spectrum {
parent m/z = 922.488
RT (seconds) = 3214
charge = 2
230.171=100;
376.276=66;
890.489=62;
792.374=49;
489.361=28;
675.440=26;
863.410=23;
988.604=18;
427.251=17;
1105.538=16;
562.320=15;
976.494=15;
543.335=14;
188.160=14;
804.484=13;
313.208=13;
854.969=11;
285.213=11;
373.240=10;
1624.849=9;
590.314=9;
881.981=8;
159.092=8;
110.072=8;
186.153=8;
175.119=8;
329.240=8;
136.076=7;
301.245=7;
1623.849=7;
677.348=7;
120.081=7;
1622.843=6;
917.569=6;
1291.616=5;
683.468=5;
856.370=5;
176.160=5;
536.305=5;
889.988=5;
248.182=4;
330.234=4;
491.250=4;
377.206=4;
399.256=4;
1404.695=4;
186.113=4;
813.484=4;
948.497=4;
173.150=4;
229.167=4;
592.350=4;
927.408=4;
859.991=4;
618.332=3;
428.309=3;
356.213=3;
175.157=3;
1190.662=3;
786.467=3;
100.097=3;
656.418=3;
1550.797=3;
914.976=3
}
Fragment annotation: 230.17 (whole tag), 376.28 (y1), 890.49 (p-CH4SO++), 792.37 (b5-CH4SO), 489.36 (y2), 675.44 (y3), 863.41 (b6-CH4SO), 988.60 (y6), 427.25 (b2-CH4SO), 1105.54 (b8-CH4SO), 976.49 (b7-CH4SO), 804.48 (y4), 590.31 (b3-CH4SO), 159.09 (immonium W), 136.08 (immonium Y), 677.35 (b4-CH4SO), 917.57 (y5), 1291.62 (b9-CH4SO), 856.37 (b5), 491.25 (b2), 377.21 (b1), 1404.70 (b10-CH4SO), 927.41 (b6), 1190.66 (y8), 786.47 (y4-H2O)
Match: (+229.16)-M(+15.99)NYSDAIEWLK(+229.16) (prob. 0.99)
Chemical formula: C78[13C]8H132N16[15N]2O24S | Intensity explained: 67% | Cleavages seen: 9 of 10 | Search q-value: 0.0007 | Protein: Asparagine--tRNA ligase, cytoplasmic (Nars1, Q8BP47) | Residues: 402-412 | Taxon: Mus musculus | Neutral mass: 1842.961 Da

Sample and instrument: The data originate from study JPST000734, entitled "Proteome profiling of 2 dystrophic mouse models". Source organism: Mus musculus. The sample: strain: C57BL/6 background; material: tibialis anterior muscle; health: mixed: healthy and Duchenne muscular dystrophy models; multiplexed genotypes: wild type, mdx, mdx52 (3 mice each); fraction: IEF fraction 43. Protein cleavage by trypsin. For these measurements the instrument was Q Exactive and fragmentation was done by HCD.